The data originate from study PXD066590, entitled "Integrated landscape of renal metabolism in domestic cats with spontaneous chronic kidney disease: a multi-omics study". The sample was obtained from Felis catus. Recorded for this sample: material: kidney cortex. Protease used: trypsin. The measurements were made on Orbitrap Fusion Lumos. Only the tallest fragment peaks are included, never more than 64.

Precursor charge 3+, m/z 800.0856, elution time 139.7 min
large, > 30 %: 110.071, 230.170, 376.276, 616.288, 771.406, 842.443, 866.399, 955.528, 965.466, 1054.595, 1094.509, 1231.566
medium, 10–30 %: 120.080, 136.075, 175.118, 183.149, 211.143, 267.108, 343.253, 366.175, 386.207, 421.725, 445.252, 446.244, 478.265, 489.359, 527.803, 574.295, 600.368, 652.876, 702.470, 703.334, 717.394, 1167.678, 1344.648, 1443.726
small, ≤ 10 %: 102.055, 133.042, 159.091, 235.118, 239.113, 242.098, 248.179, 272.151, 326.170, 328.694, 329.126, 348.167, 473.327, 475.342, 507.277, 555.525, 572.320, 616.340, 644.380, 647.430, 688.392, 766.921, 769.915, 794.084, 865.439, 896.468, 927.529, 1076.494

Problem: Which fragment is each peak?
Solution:
175.118 → y1
445.252 → y5
574.295 → y6
703.334 → y7
866.399 → y8
965.466 → y9
1094.509 → y10
1231.566 → y11
616.288 → y11^2+
1344.648 → y12
1443.726 → y13
446.244 → b2
771.406 → b5
842.443 → b6
955.528 → b7
1054.595 → b8
1167.678 → b9
652.876 → b10^2+
717.394 → b11^2+
766.921 → b12^2+
1076.494 → y10-H2O
927.529 → a7
794.084 → precursor-H2O^3+
183.149 → internal-PL-CO
211.143 → internal-PL
239.113 → internal-HE-CO
267.108 → internal-HE
326.170 → internal-PLD
348.167 → internal-HEV-H2O
366.175 → internal-HEV
102.055 → imm(E)
110.071 → imm(H)
136.075 → imm(Y)
230.170 → whole tag

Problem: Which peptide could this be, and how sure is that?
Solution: [TMT6plex]-DTPLDAIVIHEVYEEGAAAR, firm, 99%

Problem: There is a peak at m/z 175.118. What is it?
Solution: For m/z 175.118, the assignment is y1: the last residue (R), charge 1+.